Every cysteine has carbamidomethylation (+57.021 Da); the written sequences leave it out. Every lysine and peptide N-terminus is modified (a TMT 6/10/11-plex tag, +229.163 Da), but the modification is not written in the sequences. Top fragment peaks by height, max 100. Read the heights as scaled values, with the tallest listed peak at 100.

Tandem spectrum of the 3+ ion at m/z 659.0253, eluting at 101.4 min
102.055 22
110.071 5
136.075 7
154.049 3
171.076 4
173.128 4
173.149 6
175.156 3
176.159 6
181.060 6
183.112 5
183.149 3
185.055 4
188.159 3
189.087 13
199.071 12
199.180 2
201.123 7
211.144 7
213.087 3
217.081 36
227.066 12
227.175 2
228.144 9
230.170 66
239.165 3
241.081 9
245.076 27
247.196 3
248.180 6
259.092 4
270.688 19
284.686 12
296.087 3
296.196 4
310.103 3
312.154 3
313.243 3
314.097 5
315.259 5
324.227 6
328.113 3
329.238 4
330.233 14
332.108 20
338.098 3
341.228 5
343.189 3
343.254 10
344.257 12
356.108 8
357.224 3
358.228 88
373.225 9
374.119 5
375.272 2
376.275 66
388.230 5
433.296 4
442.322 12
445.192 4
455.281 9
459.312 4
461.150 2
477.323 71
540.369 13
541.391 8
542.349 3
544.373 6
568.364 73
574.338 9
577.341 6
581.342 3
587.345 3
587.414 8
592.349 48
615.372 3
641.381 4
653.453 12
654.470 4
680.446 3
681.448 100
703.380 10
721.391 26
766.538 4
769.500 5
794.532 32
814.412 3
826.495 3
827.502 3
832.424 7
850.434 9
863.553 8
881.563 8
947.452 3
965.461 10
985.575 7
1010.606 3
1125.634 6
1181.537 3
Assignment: QPLLLSEDEEDTK - secure
Mods: only the fixed ones
Formula: C80[13C]8H145N17[15N]2O31
Intensity explained: 78%
Observed mass: 1974.054 Da
Identified fragments: 681.448 = b4, 358.228 = b1, 568.364 = b3, 477.323 = y2, 230.170 = tag ion, 376.275 = y1, 592.349 = y3, 217.081 = int(SE), 794.532 = b5, 245.076 = int(ED), 721.391 = y4, 102.055 = immonium E, 332.108 = int(SED), 330.233 = a1, 540.369 = a3, 189.087 = int(SE-CO), 653.453 = a4, 227.066 = int(ED-H2O), 199.071 = int(SE-H2O), 965.461 = y6, 703.380 = y4-H2O, 574.338 = y3-H2O, 455.281 = b2, 241.081 = int(EE-H2O), 850.434 = y5, 356.108 = int(EDE-H2O), 863.553 = b6-H2O, 881.563 = b6, 201.123 = int(LS), 832.424 = y5-H2O, 211.144 = int(PL), 1125.634 = b8, 324.227 = int(PLL), 374.119 = int(EDE), 183.112 = int(LS-H2O), 314.097 = int(SED-H2O), 766.538 = a5, 259.092 = int(EE), 173.128 = int(LS-CO), 459.312 = y2-H2O, 445.192 = int(LSED), 183.149 = int(PL-CO), 1181.537 = y8, 947.452 = y6-H2O, 239.165 = y2++, 1010.606 = b7, 199.180 = int(LL-CO), 461.150 = int(SEDE), 227.175 = int(LL)

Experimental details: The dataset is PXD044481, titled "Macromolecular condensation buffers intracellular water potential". This one is from Mus musculus. Primary mouse lung fibroblasts were adapted for two weeks to different temperatures and medium osmolarities to study proteome and phosphoproteome adaptation to changes in water potential. Ten samples (five conditions in duplicate) were TMT-labelled, pooled and fractionated. Sample details: material: primary lung fibroblasts; tmt channels: control, hypoosmotic, hyperosmotic, low temperature, high temperature (duplicates) mixed in one run. Proteins were digested with trypsin. Instrument = Q Exactive; fragmentation = HCD.